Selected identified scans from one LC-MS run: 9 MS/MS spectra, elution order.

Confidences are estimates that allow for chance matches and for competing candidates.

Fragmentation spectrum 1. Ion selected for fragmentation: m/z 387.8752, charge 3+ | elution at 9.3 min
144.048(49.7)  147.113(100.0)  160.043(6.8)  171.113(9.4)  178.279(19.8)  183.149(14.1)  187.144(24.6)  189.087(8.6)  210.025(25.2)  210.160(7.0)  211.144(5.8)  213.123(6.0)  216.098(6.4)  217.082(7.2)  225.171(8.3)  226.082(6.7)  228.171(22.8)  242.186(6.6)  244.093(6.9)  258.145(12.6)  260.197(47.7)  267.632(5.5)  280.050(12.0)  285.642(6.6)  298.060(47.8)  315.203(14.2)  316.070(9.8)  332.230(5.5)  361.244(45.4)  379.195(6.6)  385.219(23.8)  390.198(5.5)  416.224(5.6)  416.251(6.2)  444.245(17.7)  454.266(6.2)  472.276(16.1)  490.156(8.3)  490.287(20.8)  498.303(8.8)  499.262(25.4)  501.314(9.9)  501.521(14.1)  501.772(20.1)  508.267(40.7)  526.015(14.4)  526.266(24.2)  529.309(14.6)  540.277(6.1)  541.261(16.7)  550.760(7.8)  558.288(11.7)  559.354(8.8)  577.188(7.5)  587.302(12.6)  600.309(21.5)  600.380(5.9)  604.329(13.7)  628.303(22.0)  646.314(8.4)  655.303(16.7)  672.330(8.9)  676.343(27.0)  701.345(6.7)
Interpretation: KVSENNETIK (very high)
Mods: none
Protein: NK-tumor recognition protein (NKTR, P30414)
Residues: 1043-1052
Order taken from the database: K1-V2
Identified fragments:
144.048(49.7)[none]  147.113(100.0)[y1]  160.043(6.8)[none]  171.113(9.4)[none]  178.279(19.8)[none]  183.149(14.1)[none]  187.144(24.6)[none]  189.087(8.6)[none]  210.025(25.2)[none]  210.160(7.0)[b2-H2O]  211.144(5.8)[b2-NH3]  213.123(6.0)[none]  216.098(6.4)[none]  217.082(7.2)[none]  225.171(8.3)[none]  226.082(6.7)[none]  228.171(22.8)[b2]  242.186(6.6)[y2-H2O]  244.093(6.9)[none]  258.145(12.6)[none]  260.197(47.7)[y2]  267.632(5.5)[none]  280.050(12.0)[none]  285.642(6.6)[none]  298.060(47.8)[none]  315.203(14.2)[b3]  316.070(9.8)[none]  332.230(5.5)[none]  361.244(45.4)[y3]  379.195(6.6)[none]  385.219(23.8)[none]  390.198(5.5)[none]  416.224(5.6)[none]  416.251(6.2)[a4]  444.245(17.7)[b4]  454.266(6.2)[none]  472.276(16.1)[y4-H2O]  490.156(8.3)[none]  490.287(20.8)[y4]  498.303(8.8)[none]  499.262(25.4)[none]  501.314(9.9)[none]  501.521(14.1)[none]  501.772(20.1)[none]  508.267(40.7)[none]  526.015(14.4)[none]  526.266(24.2)[none]  529.309(14.6)[none]  540.277(6.1)[b5-H2O]  541.261(16.7)[b5-NH3]  550.760(7.8)[none]  558.288(11.7)[b5]  559.354(8.8)[none]  577.188(7.5)[none]  587.302(12.6)[y5-NH3]  600.309(21.5)[none]  600.380(5.9)[none]  604.329(13.7)[y5]  628.303(22.0)[none]  646.314(8.4)[none]  655.303(16.7)[b6-NH3]  672.330(8.9)[b6]  676.343(27.0)[none]  701.345(6.7)[y6-NH3]

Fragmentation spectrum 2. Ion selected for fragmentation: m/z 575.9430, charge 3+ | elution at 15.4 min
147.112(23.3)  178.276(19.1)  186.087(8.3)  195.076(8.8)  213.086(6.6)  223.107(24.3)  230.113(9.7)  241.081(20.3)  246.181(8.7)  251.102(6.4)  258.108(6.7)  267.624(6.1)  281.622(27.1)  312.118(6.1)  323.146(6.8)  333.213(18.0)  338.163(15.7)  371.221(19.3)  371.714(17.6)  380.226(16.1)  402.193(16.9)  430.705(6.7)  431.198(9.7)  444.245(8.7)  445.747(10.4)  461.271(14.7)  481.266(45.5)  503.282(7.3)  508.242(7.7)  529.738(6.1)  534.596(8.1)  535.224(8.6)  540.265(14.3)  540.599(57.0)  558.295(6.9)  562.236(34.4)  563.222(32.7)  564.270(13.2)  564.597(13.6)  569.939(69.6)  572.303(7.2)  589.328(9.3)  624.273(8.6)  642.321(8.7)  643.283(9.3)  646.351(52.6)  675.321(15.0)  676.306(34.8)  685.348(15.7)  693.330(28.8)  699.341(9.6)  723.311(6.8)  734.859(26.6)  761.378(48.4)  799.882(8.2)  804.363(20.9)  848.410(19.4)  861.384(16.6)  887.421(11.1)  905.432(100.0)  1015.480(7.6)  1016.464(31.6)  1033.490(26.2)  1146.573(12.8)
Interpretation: QEANHLQGSDGQQSVK (very high)
Mods: none
Protein: Zinc finger transcription factor Trps1 (TRPS1, Q9UHF7)
Residues: 646-661
Order taken from the database: Q1-E2
Identified fragments:
147.112(23.3)[y1]  178.276(19.1)[none]  186.087(8.3)[internal AN]  195.076(8.8)[none]  213.086(6.6)[none]  223.107(24.3)[none]  230.113(9.7)[a2]  241.081(20.3)[b2-NH3]  246.181(8.7)[y2]  251.102(6.4)[none]  258.108(6.7)[b2]  267.624(6.1)[none]  281.622(27.1)[b5-H2O++]  312.118(6.1)[b3-NH3]  323.146(6.8)[internal ANH]  333.213(18.0)[y3]  338.163(15.7)[b6-H2O++]  371.221(19.3)[none]  371.714(17.6)[none]  380.226(16.1)[none]  402.193(16.9)[b7-H2O++]  430.705(6.7)[b8-H2O++]  431.198(9.7)[b8-NH3++]  444.245(8.7)[y4-NH3]  445.747(10.4)[none]  461.271(14.7)[y4]  481.266(45.5)[none]  503.282(7.3)[none]  508.242(7.7)[y10-H2O++]  529.738(6.1)[none]  534.596(8.1)[none]  535.224(8.6)[none]  540.265(14.3)[none]  540.599(57.0)[none]  558.295(6.9)[none]  562.236(34.4)[b5-H2O]  563.222(32.7)[b5-NH3]  564.270(13.2)[none]  564.597(13.6)[none]  569.939(69.6)[p-H2O+++]  572.303(7.2)[y5-NH3]  589.328(9.3)[y5]  624.273(8.6)[b12-H2O++]  642.321(8.7)[y12++]  643.283(9.3)[none]  646.351(52.6)[y6]  675.321(15.0)[b6-H2O]  676.306(34.8)[b6-NH3]  685.348(15.7)[none]  693.330(28.8)[b6]  699.341(9.6)[y13++]  723.311(6.8)[none]  734.859(26.6)[y14++]  761.378(48.4)[y7]  799.882(8.2)[none]  804.363(20.9)[b7-NH3]  848.410(19.4)[y8]  861.384(16.6)[b8-NH3]  887.421(11.1)[y9-H2O]  905.432(100.0)[y9]  1015.480(7.6)[y10-H2O]  1016.464(31.6)[y10-NH3]  1033.490(26.2)[y10]  1146.573(12.8)[y11]

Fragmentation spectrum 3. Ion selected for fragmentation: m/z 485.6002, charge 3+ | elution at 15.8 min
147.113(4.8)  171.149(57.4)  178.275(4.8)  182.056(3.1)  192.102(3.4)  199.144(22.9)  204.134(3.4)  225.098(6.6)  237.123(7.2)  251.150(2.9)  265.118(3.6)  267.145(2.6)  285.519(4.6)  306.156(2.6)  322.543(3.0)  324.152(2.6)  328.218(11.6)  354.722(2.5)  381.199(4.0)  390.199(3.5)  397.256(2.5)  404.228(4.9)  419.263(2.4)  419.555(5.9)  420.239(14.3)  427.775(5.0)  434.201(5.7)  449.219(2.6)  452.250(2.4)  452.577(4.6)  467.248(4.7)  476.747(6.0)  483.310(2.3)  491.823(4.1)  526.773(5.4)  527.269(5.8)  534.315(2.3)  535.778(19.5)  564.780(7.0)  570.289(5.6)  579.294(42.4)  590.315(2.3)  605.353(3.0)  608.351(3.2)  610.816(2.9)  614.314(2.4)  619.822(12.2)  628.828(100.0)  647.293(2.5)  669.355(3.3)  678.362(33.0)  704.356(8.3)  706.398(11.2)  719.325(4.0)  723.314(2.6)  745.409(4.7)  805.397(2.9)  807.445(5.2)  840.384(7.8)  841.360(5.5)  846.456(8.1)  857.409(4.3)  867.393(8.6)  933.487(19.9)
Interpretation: VVVSHSTHRTFGK (very high)
Mods: none
Order taken from the database: T10-F11
Identified fragments:
147.113(4.8)[y1]  171.149(57.4)[a2]  178.275(4.8)[none]  182.056(3.1)[none]  192.102(3.4)[none]  199.144(22.9)[b2]  204.134(3.4)[y2]  225.098(6.6)[internal SH]  237.123(7.2)[none]  251.150(2.9)[none]  265.118(3.6)[none]  267.145(2.6)[none]  285.519(4.6)[none]  306.156(2.6)[none]  322.543(3.0)[none]  324.152(2.6)[none]  328.218(11.6)[none]  354.722(2.5)[none]  381.199(4.0)[none]  390.199(3.5)[none]  397.256(2.5)[none]  404.228(4.9)[none]  419.263(2.4)[none]  419.555(5.9)[y11+++]  420.239(14.3)[none]  427.775(5.0)[none]  434.201(5.7)[none]  449.219(2.6)[none]  452.250(2.4)[y4]  452.577(4.6)[y12+++]  467.248(4.7)[y8++]  476.747(6.0)[none]  483.310(2.3)[none]  491.823(4.1)[none]  526.773(5.4)[y9-H2O++]  527.269(5.8)[y9-NH3++]  534.315(2.3)[none]  535.778(19.5)[y9++]  564.780(7.0)[none]  570.289(5.6)[y10-H2O++]  579.294(42.4)[y10++]  590.315(2.3)[none]  605.353(3.0)[none]  608.351(3.2)[y5]  610.816(2.9)[none]  614.314(2.4)[none]  619.822(12.2)[y11-H2O++]  628.828(100.0)[y11++]  647.293(2.5)[none]  669.355(3.3)[y12-H2O++]  678.362(33.0)[y12++]  704.356(8.3)[none]  706.398(11.2)[none]  719.325(4.0)[none]  723.314(2.6)[none]  745.409(4.7)[y6]  805.397(2.9)[none]  807.445(5.2)[none]  840.384(7.8)[none]  841.360(5.5)[none]  846.456(8.1)[y7]  857.409(4.3)[none]  867.393(8.6)[none]  933.487(19.9)[y8]

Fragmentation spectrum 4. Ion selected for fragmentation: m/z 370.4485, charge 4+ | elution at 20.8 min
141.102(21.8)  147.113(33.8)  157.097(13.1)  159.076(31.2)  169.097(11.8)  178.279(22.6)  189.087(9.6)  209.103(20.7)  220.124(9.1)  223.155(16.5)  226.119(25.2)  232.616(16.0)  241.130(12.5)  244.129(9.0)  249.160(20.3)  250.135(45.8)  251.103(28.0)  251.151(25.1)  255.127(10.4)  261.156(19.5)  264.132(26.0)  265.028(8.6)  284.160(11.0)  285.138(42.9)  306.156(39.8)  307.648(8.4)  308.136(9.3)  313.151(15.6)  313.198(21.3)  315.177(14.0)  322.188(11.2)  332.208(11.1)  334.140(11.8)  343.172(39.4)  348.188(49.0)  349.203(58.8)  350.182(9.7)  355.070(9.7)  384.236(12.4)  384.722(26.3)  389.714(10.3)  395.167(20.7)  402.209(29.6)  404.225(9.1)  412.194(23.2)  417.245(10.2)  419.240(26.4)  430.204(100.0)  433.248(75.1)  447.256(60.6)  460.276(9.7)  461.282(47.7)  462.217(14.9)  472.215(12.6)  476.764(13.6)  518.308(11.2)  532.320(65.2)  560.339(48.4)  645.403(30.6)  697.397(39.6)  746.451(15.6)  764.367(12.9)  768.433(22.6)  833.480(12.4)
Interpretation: DARSPSPAHIVSNK (very high)
Mods: none
Order taken from the database: D1-R3
Identified fragments:
141.102(21.8)[internal PA-CO]  147.113(33.8)[y1]  157.097(13.1)[none]  159.076(31.2)[a2]  169.097(11.8)[internal PA]  178.279(22.6)[none]  189.087(9.6)[none]  209.103(20.7)[internal AH]  220.124(9.1)[none]  223.155(16.5)[internal HI-CO]  226.119(25.2)[none]  232.616(16.0)[none]  241.130(12.5)[none]  244.129(9.0)[y2-NH3]  249.160(20.3)[none]  250.135(45.8)[none]  251.103(28.0)[none]  251.151(25.1)[internal HI]  255.127(10.4)[b5-H2O++]  261.156(19.5)[y2]  264.132(26.0)[b5++]  265.028(8.6)[none]  284.160(11.0)[none]  285.138(42.9)[none]  306.156(39.8)[internal PAH]  307.648(8.4)[b6++]  308.136(9.3)[none]  313.151(15.6)[none]  313.198(21.3)[none]  315.177(14.0)[a3]  322.188(11.2)[internal AHI]  332.208(11.1)[none]  334.140(11.8)[none]  343.172(39.4)[b3]  348.188(49.0)[y3]  349.203(58.8)[y6++]  350.182(9.7)[none]  355.070(9.7)[none]  384.236(12.4)[none]  384.722(26.3)[y7++]  389.714(10.3)[none]  395.167(20.7)[none]  402.209(29.6)[a4]  404.225(9.1)[none]  412.194(23.2)[b4-H2O]  417.245(10.2)[none]  419.240(26.4)[internal PAHI]  430.204(100.0)[b4]  433.248(75.1)[y8++]  447.256(60.6)[y4]  460.276(9.7)[none]  461.282(47.7)[none]  462.217(14.9)[none]  472.215(12.6)[none]  476.764(13.6)[y9++]  518.308(11.2)[internal PAHIV]  532.320(65.2)[none]  560.339(48.4)[y5]  645.403(30.6)[none]  697.397(39.6)[y6]  746.451(15.6)[none]  764.367(12.9)[b8-H2O]  768.433(22.6)[y7]  833.480(12.4)[none]
Likely interfering peptide: IYSTLAGTRK, charge 3, m/z 370.55; its peaks: 461.282 is y4 | 532.320 is y5 | 645.403 is y6 | 746.451 is y7 | 833.480 is y8

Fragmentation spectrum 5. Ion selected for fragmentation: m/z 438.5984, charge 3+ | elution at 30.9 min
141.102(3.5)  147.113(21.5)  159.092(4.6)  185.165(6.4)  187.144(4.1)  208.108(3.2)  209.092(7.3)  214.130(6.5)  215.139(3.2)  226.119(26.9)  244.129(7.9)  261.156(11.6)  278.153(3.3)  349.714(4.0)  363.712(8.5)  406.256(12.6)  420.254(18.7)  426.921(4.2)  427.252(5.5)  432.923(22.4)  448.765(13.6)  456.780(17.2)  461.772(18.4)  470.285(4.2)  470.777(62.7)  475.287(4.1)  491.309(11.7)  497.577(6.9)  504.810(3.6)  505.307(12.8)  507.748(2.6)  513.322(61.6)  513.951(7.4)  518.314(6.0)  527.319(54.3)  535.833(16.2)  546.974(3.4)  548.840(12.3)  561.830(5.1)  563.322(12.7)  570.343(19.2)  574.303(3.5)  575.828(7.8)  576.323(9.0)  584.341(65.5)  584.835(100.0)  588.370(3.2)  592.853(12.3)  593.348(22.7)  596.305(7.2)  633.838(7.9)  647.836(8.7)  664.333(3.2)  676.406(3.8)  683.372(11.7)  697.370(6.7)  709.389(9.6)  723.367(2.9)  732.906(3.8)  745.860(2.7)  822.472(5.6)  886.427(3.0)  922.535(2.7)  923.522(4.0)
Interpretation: RGGRWLITLNK (very high)
Mods: none
Order taken from the database: R1-G2, G3-R4, W5-L6
Identified fragments:
141.102(3.5)[none]  147.113(21.5)[y1]  159.092(4.6)[imm. W]  185.165(6.4)[none]  187.144(4.1)[internal IT-CO]  208.108(3.2)[none]  209.092(7.3)[none]  214.130(6.5)[b2]  215.139(3.2)[internal IT]  226.119(26.9)[none]  244.129(7.9)[y2-NH3]  261.156(11.6)[y2]  278.153(3.3)[none]  349.714(4.0)[none]  363.712(8.5)[b6++]  406.256(12.6)[none]  420.254(18.7)[b7++]  426.921(4.2)[none]  427.252(5.5)[b4]  432.923(22.4)[p-NH3+++]  448.765(13.6)[none]  456.780(17.2)[none]  461.772(18.4)[b8-H2O++]  470.285(4.2)[none]  470.777(62.7)[b8++]  475.287(4.1)[y4]  491.309(11.7)[none]  497.577(6.9)[none]  504.810(3.6)[none]  505.307(12.8)[none]  507.748(2.6)[none]  513.322(61.6)[y8-H2O++]  513.951(7.4)[none]  518.314(6.0)[b9-H2O++]  527.319(54.3)[b9++]  535.833(16.2)[none]  546.974(3.4)[none]  548.840(12.3)[none]  561.830(5.1)[none]  563.322(12.7)[none]  570.343(19.2)[y10-H2O++]  574.303(3.5)[none]  575.828(7.8)[b10-NH3++]  576.323(9.0)[none]  584.341(65.5)[b10++]  584.835(100.0)[none]  588.370(3.2)[y5]  592.853(12.3)[none]  593.348(22.7)[none]  596.305(7.2)[b5-NH3]  633.838(7.9)[none]  647.836(8.7)[none]  664.333(3.2)[none]  676.406(3.8)[none]  683.372(11.7)[none]  697.370(6.7)[none]  709.389(9.6)[b6-NH3]  723.367(2.9)[none]  732.906(3.8)[none]  745.860(2.7)[none]  822.472(5.6)[b7-NH3]  886.427(3.0)[none]  922.535(2.7)[b8-H2O]  923.522(4.0)[b8-NH3]

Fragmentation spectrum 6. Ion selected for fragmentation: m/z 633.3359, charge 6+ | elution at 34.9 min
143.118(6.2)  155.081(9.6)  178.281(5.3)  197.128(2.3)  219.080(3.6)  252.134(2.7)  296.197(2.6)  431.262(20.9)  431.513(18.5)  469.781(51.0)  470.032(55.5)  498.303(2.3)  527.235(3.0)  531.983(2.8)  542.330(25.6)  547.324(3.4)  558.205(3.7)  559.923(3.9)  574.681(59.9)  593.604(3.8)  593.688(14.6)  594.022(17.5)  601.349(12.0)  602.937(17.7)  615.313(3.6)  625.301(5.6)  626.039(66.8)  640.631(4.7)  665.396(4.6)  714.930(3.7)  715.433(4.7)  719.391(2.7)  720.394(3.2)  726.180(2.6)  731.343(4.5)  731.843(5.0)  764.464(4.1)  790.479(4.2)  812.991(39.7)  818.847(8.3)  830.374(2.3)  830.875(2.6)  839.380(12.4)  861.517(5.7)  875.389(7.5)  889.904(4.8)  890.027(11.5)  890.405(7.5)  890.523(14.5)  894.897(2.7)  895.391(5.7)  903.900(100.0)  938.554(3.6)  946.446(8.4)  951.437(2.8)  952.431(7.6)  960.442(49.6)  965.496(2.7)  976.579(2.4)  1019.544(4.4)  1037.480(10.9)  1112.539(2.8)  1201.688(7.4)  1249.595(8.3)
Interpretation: AVYNARHWNHPDSEELPGPPVVKPQSVTVRLSSK (high)
Mods: none
Protein: Wings apart-like protein homolog (WAPL, Q7Z5K2)
Residues: 553-586
Order taken from the database: A1-N9, P11-D12, S13-E14, P24-Q25, S26-V27, T28-K34
Identified fragments:
143.118(6.2)[a2]  155.081(9.6)[internal PG]  178.281(5.3)[none]  197.128(2.3)[internal PV]  219.080(3.6)[none]  252.134(2.7)[internal PGP]  296.197(2.6)[internal PVV]  431.262(20.9)[none]  431.513(18.5)[none]  469.781(51.0)[none]  470.032(55.5)[none]  498.303(2.3)[none]  527.235(3.0)[none]  531.983(2.8)[none]  542.330(25.6)[y15+++]  547.324(3.4)[internal PGPPVV]  558.205(3.7)[internal PDSEE]  559.923(3.9)[b14+++]  574.681(59.9)[y16+++]  593.604(3.8)[none]  593.688(14.6)[y17+++]  594.022(17.5)[y17+++ iso1]  601.349(12.0)[y11++]  602.937(17.7)[b15+++]  615.313(3.6)[none]  625.301(5.6)[b10++]  626.039(66.8)[y18+++]  640.631(4.7)[b16+++]  665.396(4.6)[y12++]  714.930(3.7)[y13++]  715.433(4.7)[y13++ iso1]  719.391(2.7)[none]  720.394(3.2)[none]  726.180(2.6)[none]  731.343(4.5)[b12++]  731.843(5.0)[b12++ iso1]  764.464(4.1)[y14++]  790.479(4.2)[y7]  812.991(39.7)[y15++]  818.847(8.3)[none]  830.374(2.3)[b14-H2O++]  830.875(2.6)[b14-H2O++ iso1]  839.380(12.4)[b14++]  861.517(5.7)[y16++]  875.389(7.5)[none]  889.904(4.8)[none]  890.027(11.5)[y17++]  890.405(7.5)[none]  890.523(14.5)[y17++ iso1]  894.897(2.7)[b15-H2O++]  895.391(5.7)[b15-NH3++]  903.900(100.0)[b15++]  938.554(3.6)[y18++]  946.446(8.4)[none]  951.437(2.8)[b16-H2O++]  952.431(7.6)[none]  960.442(49.6)[b16++]  965.496(2.7)[none]  976.579(2.4)[y9]  1019.544(4.4)[none]  1037.480(10.9)[b18++]  1112.539(2.8)[b9]  1201.688(7.4)[y11]  1249.595(8.3)[b10]

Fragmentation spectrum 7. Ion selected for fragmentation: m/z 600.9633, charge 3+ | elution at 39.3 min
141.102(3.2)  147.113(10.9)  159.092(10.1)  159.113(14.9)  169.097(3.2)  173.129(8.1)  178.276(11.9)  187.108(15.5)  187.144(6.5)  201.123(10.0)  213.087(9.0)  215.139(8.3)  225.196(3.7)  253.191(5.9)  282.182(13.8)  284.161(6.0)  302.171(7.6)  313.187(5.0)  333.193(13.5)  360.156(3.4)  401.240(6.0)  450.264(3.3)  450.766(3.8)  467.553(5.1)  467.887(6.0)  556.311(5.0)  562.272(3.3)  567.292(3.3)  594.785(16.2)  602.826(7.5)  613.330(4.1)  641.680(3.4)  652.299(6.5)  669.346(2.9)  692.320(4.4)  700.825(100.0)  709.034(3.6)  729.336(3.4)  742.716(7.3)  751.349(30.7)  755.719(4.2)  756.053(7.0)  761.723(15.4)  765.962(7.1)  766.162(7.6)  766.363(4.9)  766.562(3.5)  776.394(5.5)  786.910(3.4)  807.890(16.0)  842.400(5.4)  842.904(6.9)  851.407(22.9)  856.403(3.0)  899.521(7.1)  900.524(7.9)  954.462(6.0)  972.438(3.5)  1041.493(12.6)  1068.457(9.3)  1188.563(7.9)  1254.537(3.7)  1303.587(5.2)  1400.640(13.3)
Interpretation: VSLTPDFSAC[Carbamidomethyl]RAYWK (very high)
Mods: carbamidomethylation on C10
Protein: Putative ribosome-binding factor A, mitochondrial (RBFA, Q8N0V3)
Residues: 127-141
Order taken from the database: A9-R11, A12-Y13
Identified fragments:
141.102(3.2)[none]  147.113(10.9)[y1]  159.092(10.1)[imm. W]  159.113(14.9)[a2]  169.097(3.2)[b2-H2O]  173.129(8.1)[internal SL-CO]  178.276(11.9)[none]  187.108(15.5)[b2]  187.144(6.5)[internal LT-CO]  201.123(10.0)[internal SL]  213.087(9.0)[internal PD]  215.139(8.3)[internal LT]  225.196(3.7)[none]  253.191(5.9)[none]  282.182(13.8)[b3-H2O]  284.161(6.0)[internal SLT-H2O]  302.171(7.6)[internal SLT]  313.187(5.0)[none]  333.193(13.5)[y2]  360.156(3.4)[internal PDF]  401.240(6.0)[b4]  450.264(3.3)[none]  450.766(3.8)[none]  467.553(5.1)[none]  467.887(6.0)[none]  556.311(5.0)[none]  562.272(3.3)[none]  567.292(3.3)[y4]  594.785(16.2)[y9++]  602.826(7.5)[none]  613.330(4.1)[none]  641.680(3.4)[none]  652.299(6.5)[y10++]  669.346(2.9)[none]  692.320(4.4)[none]  700.825(100.0)[y11++]  709.034(3.6)[none]  729.336(3.4)[none]  742.716(7.3)[none]  751.349(30.7)[y12++]  755.719(4.2)[none]  756.053(7.0)[none]  761.723(15.4)[none]  765.962(7.1)[none]  766.162(7.6)[none]  766.363(4.9)[none]  766.562(3.5)[none]  776.394(5.5)[none]  786.910(3.4)[none]  807.890(16.0)[y13++]  842.400(5.4)[y14-H2O++]  842.904(6.9)[y14-H2O++ iso1]  851.407(22.9)[y14++]  856.403(3.0)[none]  899.521(7.1)[none]  900.524(7.9)[none]  954.462(6.0)[y7]  972.438(3.5)[none]  1041.493(12.6)[y8]  1068.457(9.3)[none]  1188.563(7.9)[y9]  1254.537(3.7)[none]  1303.587(5.2)[y10]  1400.640(13.3)[y11]

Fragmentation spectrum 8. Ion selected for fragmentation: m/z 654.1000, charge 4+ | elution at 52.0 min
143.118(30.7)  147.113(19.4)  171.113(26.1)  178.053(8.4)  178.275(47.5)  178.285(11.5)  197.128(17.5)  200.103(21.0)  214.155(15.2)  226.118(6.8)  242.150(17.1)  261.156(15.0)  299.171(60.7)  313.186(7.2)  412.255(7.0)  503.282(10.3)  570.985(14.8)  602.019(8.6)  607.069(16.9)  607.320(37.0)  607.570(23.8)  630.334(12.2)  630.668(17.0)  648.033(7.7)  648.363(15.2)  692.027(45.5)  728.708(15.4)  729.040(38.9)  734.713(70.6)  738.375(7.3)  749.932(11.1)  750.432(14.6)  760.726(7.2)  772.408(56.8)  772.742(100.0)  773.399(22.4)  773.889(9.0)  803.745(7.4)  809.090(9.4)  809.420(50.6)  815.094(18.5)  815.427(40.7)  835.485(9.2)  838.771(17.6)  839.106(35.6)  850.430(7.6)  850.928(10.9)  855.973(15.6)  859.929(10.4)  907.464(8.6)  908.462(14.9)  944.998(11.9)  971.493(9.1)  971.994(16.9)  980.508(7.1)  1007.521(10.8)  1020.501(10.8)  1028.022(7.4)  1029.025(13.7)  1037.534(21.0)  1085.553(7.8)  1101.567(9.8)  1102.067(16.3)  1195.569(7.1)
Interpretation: VAQIQNAGLGEFRIRDLNDEINK (very high)
Mods: none
Order taken from the database: G8-D19, E20-I21
Identified fragments:
143.118(30.7)[a2]  147.113(19.4)[y1]  171.113(26.1)[b2]  178.053(8.4)[none]  178.275(47.5)[none]  178.285(11.5)[none]  197.128(17.5)[none]  200.103(21.0)[none]  214.155(15.2)[none]  226.118(6.8)[none]  242.150(17.1)[internal AGL]  261.156(15.0)[y2]  299.171(60.7)[b3]  313.186(7.2)[internal AQI]  412.255(7.0)[b4]  503.282(10.3)[y4]  570.985(14.8)[none]  602.019(8.6)[none]  607.069(16.9)[none]  607.320(37.0)[none]  607.570(23.8)[none]  630.334(12.2)[y16+++]  630.668(17.0)[y16+++ iso1]  648.033(7.7)[none]  648.363(15.2)[none]  692.027(45.5)[y18+++]  728.708(15.4)[none]  729.040(38.9)[none]  734.713(70.6)[y19+++]  738.375(7.3)[none]  749.932(11.1)[none]  750.432(14.6)[none]  760.726(7.2)[none]  772.408(56.8)[y20+++]  772.742(100.0)[y20+++ iso1]  773.399(22.4)[none]  773.889(9.0)[none]  803.745(7.4)[none]  809.090(9.4)[none]  809.420(50.6)[none]  815.094(18.5)[y21+++]  815.427(40.7)[y21+++ iso1]  835.485(9.2)[none]  838.771(17.6)[y22+++]  839.106(35.6)[y22+++ iso1]  850.430(7.6)[none]  850.928(10.9)[none]  855.973(15.6)[none]  859.929(10.4)[none]  907.464(8.6)[none]  908.462(14.9)[none]  944.998(11.9)[y16++]  971.493(9.1)[none]  971.994(16.9)[y17-NH3++]  980.508(7.1)[y17++]  1007.521(10.8)[none]  1020.501(10.8)[none]  1028.022(7.4)[none]  1029.025(13.7)[y18-NH3++]  1037.534(21.0)[y18++]  1085.553(7.8)[none]  1101.567(9.8)[y19++]  1102.067(16.3)[y19++ iso1]  1195.569(7.1)[none]

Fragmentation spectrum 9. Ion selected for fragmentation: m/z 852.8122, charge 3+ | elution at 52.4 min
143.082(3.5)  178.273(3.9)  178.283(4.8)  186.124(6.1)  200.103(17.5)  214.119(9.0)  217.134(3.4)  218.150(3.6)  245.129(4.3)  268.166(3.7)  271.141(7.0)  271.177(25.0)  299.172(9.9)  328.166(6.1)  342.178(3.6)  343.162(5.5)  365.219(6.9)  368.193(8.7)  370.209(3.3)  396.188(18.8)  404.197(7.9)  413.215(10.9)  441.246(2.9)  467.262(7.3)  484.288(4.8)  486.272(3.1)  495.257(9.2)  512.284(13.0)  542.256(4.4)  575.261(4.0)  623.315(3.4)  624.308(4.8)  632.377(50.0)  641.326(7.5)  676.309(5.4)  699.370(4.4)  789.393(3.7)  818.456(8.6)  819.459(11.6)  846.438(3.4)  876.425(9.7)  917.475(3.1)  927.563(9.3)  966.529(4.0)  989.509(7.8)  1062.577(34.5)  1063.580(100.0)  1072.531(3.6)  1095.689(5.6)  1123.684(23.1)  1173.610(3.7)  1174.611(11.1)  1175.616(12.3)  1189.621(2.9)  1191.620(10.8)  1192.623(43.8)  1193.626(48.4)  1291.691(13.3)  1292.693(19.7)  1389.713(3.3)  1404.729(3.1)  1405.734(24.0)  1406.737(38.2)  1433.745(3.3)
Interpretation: LTLTRLASAPVPFTVLSLTGNPC[Carbamidomethyl]K (high)
Mods: carbamidomethylation on C23
Order taken from the database: L1-A9, P10-V11, P12-F13, T14-V15, G20-N21, P22-K24
Identified fragments:
143.082(3.5)[none]  178.273(3.9)[none]  178.283(4.8)[none]  186.124(6.1)[none]  200.103(17.5)[none]  214.119(9.0)[none]  217.134(3.4)[none]  218.150(3.6)[none]  245.129(4.3)[none]  268.166(3.7)[none]  271.141(7.0)[none]  271.177(25.0)[none]  299.172(9.9)[none]  328.166(6.1)[none]  342.178(3.6)[none]  343.162(5.5)[none]  365.219(6.9)[none]  368.193(8.7)[none]  370.209(3.3)[none]  396.188(18.8)[none]  404.197(7.9)[y3]  413.215(10.9)[none]  441.246(2.9)[none]  467.262(7.3)[none]  484.288(4.8)[none]  486.272(3.1)[none]  495.257(9.2)[y9++]  512.284(13.0)[none]  542.256(4.4)[none]  575.261(4.0)[y5]  623.315(3.4)[none]  624.308(4.8)[none]  632.377(50.0)[none]  641.326(7.5)[none]  676.309(5.4)[y6]  699.370(4.4)[none]  789.393(3.7)[y7]  818.456(8.6)[none]  819.459(11.6)[none]  846.438(3.4)[none]  876.425(9.7)[y8]  917.475(3.1)[none]  927.563(9.3)[b9]  966.529(4.0)[none]  989.509(7.8)[y9]  1062.577(34.5)[none]  1063.580(100.0)[none]  1072.531(3.6)[none]  1095.689(5.6)[a11]  1123.684(23.1)[b11]  1173.610(3.7)[none]  1174.611(11.1)[none]  1175.616(12.3)[none]  1189.621(2.9)[y11]  1191.620(10.8)[none]  1192.623(43.8)[none]  1193.626(48.4)[none]  1291.691(13.3)[none]  1292.693(19.7)[none]  1389.713(3.3)[none]  1404.729(3.1)[none]  1405.734(24.0)[none]  1406.737(38.2)[none]  1433.745(3.3)[y13]
Likely interfering peptide: AAGVNVEPFWPGLFAK, charge 2, m/z 851.95; its peaks: 143.082 is b2 | 200.103 is b3 | 218.150 is y2 | 299.172 is b4 | 365.219 is y3 | 413.215 is b5 | 512.284 is b6 | 632.377 is y6 | 641.326 is b7 | 818.456 is y7 | 1062.577 is y9 | 1191.620 is y10 | 1404.729 is y12

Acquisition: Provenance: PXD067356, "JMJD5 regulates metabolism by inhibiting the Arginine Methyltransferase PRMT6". Species in the dataset: Homo sapiens and Mus musculus. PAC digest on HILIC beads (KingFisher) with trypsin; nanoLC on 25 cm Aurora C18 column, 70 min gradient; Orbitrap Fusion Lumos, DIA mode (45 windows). The protease here was trypsin. The peptide ions were fragmented by HCD; the mass spectrometer was Orbitrap Fusion Lumos.